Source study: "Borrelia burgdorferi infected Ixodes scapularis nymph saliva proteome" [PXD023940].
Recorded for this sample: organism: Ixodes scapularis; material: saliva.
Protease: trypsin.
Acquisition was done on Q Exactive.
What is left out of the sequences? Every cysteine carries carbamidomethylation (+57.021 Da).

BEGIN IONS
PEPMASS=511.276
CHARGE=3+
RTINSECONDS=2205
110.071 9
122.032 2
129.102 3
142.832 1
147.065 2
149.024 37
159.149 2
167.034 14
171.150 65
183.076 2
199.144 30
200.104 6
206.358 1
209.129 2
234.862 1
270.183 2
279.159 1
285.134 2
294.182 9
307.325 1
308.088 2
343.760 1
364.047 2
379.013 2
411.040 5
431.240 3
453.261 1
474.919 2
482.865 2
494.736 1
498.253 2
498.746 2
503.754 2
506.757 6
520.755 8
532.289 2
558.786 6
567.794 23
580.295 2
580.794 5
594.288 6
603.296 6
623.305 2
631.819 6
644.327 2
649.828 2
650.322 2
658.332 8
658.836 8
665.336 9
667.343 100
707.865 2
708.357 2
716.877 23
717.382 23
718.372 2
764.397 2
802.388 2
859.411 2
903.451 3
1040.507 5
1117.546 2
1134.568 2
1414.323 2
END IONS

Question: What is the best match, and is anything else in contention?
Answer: VVAQPRPDHTHFK
ID confidence: 99%
Lower-ranked matches: n/a

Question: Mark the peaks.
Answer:
110.071 → imm(H)
129.102 → y1-H2O
171.150 → a2
199.144 → b2
200.104 → internal AQ
270.183 → b3
285.134 → internal HF
294.182 → y2
431.240 → y3
532.289 → y4
558.786 → y9-H2O(2+)
567.794 → y9(2+)
603.296 → internal PRPDH
623.305 → y10-NH3(2+)
631.819 → y10(2+)
658.332 → y11-H2O(2+)
658.836 → y11-NH3(2+)
667.343 → y11(2+)
707.865 → y12-H2O(2+)
708.357 → y12-NH3(2+)
716.877 → y12(2+)
717.382 → y12(2+) isotope
1117.546 → y9-NH3

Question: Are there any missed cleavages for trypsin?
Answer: None present.

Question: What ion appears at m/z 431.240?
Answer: The peak at m/z 431.240 belongs to y3, i.e. the last 3 residues (HFK), charge 1+.

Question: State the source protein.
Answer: Hemelipoglycoprotein, putative (IscW_ISCW021709, B7Q406, Ixodes scapularis), residues 52 to 64 (not unique: other genes encoding it, 3).